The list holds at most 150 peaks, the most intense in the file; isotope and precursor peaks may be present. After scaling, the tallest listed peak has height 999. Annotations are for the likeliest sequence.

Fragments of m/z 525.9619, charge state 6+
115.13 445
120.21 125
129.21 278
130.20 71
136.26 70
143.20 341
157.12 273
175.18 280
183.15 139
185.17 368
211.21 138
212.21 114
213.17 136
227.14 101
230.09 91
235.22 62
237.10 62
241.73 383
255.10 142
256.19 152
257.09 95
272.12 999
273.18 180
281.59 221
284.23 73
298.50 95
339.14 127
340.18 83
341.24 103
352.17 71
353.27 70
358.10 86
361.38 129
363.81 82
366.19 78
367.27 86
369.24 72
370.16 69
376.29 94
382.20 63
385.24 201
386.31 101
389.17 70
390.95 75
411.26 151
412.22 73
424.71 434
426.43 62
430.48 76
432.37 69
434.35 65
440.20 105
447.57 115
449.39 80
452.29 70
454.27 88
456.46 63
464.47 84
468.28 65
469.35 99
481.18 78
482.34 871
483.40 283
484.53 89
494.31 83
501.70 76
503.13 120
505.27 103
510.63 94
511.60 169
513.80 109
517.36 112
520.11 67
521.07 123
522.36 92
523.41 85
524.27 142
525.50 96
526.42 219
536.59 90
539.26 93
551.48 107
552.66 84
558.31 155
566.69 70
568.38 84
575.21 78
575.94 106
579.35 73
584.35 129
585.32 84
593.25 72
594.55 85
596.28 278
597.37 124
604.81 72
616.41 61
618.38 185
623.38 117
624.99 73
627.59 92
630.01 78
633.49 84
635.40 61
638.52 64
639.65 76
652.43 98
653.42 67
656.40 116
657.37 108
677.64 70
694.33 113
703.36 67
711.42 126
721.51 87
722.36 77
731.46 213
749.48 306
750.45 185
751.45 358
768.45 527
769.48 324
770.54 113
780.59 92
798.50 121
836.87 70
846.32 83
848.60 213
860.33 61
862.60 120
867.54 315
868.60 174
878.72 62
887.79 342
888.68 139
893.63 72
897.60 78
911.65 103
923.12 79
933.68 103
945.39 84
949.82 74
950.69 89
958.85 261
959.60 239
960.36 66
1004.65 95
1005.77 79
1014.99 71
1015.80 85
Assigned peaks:
175.18: y1 +R
272.12: y2 +P
385.24: y3 +L
482.34: y4 +P
241.73: y4++
711.42: y6 +DN
768.45: y7 +G
867.54: y8 +V
887.79: y17++
143.20: b2 +AA
230.09: b3 +S
798.50: b9
584.35: b12++ +LQQ
958.85: b19++
157.12: y1-H2O
367.27: y3-H2O
579.35: y5-NH3
751.45: y7-NH3
115.13: a2
483.40: y4 isotope
769.48: y7 isotope
868.60: y8 isotope
Ranking:
  AASGTKPNALQQPLKPSPELAAIVGDNPLPR | 99%
PTMs: none | Elemental formula: C139H232N40O43 | Calculated monoisotopic mass: 3149.7197 Da | Precursor error: +2.5 ppm | Explained intensity: 34% | Organism: Methylorubrum extorquens | Observed mass: 3149.728 Da

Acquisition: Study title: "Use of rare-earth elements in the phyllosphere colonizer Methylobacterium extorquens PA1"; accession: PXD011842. Organism(s): Methylorubrum extorquens PA1. Recorded for this sample: strain: PA1; material: bacterial cells. The protein sample was treated with trypsin for digestion. The measurements used Orbitrap Fusion as the mass spectrometer and HCD for fragmentation. Low-resolution MS/MS; allow 0.5 m/z on fragment masses.